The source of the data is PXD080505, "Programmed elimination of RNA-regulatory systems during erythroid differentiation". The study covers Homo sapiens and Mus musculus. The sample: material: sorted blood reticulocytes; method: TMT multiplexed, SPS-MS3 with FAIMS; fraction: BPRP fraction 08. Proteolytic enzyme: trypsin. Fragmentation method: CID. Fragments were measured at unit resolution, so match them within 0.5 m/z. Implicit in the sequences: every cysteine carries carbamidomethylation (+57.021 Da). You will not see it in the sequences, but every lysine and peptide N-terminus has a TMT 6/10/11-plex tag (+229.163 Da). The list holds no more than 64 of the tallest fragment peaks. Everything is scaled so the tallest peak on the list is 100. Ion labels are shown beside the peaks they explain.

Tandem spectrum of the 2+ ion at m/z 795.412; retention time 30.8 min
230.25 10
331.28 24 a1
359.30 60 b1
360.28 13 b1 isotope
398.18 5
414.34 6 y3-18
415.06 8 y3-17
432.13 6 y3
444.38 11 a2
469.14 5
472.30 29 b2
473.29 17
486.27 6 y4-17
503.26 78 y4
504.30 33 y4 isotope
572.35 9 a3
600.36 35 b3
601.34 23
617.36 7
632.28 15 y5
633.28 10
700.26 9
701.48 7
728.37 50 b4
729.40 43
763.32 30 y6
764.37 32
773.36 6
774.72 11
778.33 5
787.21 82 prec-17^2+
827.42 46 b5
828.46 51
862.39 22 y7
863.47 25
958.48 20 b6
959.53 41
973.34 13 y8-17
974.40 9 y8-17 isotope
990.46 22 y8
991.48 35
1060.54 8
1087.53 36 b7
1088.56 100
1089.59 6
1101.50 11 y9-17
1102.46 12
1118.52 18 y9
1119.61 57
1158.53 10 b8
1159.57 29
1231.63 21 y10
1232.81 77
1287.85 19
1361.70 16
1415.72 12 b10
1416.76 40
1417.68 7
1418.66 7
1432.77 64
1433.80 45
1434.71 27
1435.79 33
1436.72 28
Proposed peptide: ELQQVMEAQER (confidence 0.99)
Calculated monoisotopic mass: 1588.8082 Da
Share of listed intensity explained: 44%
From protein: Guanylate-binding protein 7 (Gbp7, Q91Z40)
Measured neutral mass: 1588.809 Da
Residues whose order the peaks leave open: Q9-E10